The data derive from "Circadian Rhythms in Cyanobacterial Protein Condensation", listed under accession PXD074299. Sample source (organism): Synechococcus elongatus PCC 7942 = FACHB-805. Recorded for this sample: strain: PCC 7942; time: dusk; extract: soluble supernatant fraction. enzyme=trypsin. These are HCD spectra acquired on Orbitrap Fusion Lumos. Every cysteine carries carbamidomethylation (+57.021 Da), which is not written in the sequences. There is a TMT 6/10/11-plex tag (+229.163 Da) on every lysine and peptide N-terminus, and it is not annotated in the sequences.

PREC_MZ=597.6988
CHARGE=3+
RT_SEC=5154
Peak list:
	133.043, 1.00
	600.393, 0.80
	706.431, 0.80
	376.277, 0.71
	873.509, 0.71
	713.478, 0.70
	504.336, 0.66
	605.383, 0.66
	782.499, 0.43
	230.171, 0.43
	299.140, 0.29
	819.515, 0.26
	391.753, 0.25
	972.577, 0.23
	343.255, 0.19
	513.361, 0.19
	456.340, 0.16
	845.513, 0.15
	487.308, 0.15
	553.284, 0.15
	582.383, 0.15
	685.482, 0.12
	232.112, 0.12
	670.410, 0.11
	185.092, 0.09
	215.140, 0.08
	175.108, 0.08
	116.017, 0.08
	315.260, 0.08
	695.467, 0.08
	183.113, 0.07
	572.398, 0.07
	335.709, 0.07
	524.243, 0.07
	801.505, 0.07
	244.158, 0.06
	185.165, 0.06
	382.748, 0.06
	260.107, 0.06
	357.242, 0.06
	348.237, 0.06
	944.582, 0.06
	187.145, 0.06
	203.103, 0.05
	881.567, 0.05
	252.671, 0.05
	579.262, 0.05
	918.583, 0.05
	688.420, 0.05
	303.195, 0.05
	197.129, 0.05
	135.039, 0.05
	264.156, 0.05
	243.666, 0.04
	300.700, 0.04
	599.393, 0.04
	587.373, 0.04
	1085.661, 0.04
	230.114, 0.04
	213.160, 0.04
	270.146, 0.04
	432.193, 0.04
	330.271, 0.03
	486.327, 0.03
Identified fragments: 376.277 -> y1 +K | 504.336 -> y2 +Q | 252.671 -> y2(2+) | 605.383 -> y3 +T | 303.195 -> y3(2+) | 706.431 -> y4 +T | 819.515 -> y5 +L | 918.583 -> y6 +V | 343.255 -> b1 +I | 456.340 -> b2 +L | 513.361 -> b3 +G | 600.393 -> b4 +S | 713.478 -> b5 +L | 873.509 -> b6 +C | 972.577 -> b7 +V | 1085.661 -> b8 +L | 486.327 -> y2-18 | 487.308 -> y2-17 | 244.158 -> y2-17(2+) | 587.373 -> y3-18 | 688.420 -> y4-18 | 801.505 -> y5-18 | 582.383 -> b4-18 | 695.467 -> b5-18 | 315.260 -> a1 | 572.398 -> a4 | 685.482 -> a5 | 845.513 -> a6 | 944.582 -> a7 | 175.108 -> int TT-28 | 185.092 -> int TT-18 | 185.165 -> int VL-28 | 187.145 -> int LT-28 | 197.129 -> int LT-18 | 203.103 -> int TT | 213.160 -> int VL | 215.140 -> int LT | 230.114 -> int TQ | 232.112 -> int CV-28 | 260.107 -> int CV | 133.043 -> immonium C(cam) | 230.171 -> tag ion
Possible identities: {"ILGSLCVLTTQK": "99%"}
Molecular formula: C74[13C]8H145N17[15N]2O22S
Calculated monoisotopic mass: 1790.0741 Da
Precursor error: +0.2 ppm
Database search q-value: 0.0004
Order not shown by the fragments: none